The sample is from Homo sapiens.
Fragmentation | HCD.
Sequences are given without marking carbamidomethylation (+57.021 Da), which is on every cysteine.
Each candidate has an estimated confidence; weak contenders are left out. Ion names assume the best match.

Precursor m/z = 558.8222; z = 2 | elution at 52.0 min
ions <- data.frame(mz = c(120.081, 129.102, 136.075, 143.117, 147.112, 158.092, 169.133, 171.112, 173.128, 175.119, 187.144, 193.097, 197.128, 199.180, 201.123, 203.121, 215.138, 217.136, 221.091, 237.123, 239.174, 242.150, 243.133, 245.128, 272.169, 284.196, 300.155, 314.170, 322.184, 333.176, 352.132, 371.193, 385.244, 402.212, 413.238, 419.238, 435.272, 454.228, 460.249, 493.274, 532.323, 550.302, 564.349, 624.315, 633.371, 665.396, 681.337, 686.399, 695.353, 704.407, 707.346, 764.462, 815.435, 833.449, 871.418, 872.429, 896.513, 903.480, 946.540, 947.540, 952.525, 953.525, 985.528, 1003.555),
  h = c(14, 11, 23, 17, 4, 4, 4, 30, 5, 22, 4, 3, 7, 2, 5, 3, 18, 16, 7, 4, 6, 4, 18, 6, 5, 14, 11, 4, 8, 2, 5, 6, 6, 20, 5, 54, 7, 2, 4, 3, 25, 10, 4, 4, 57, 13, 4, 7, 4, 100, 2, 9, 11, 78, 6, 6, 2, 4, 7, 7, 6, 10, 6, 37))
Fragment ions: 175.119 y1 +R; 322.184 y2 +F; 419.238 y3 +P; 532.323 y4 +L; 633.371 y5 +T; 704.407 y6 +A; 833.449 y7 +E; 946.540 y8 +L; 1003.555 y9 +G; 171.112 b2 +LG; 284.196 b3 +L; 413.238 b4 +E; 158.092 y1-NH3; 402.212 y3-NH3; 686.399 y6-H2O; 815.435 y7-H2O; 493.274 y9-H2O(2+); 143.117 a2; 385.244 a4; 187.144 int TL-CO; 197.128 int TL-H2O; 215.138 int TL; 243.133 int LE; 245.128 int PF; 300.155 int GLE; 314.170 int LEA; 371.193 int GLEA; 120.081 immonium F; 947.540 y8 13C
Top hit: LGLEATLPFR
Chance of being right: 99%
Share of listed intensity explained: 74%
Observed mass: 1115.630 Da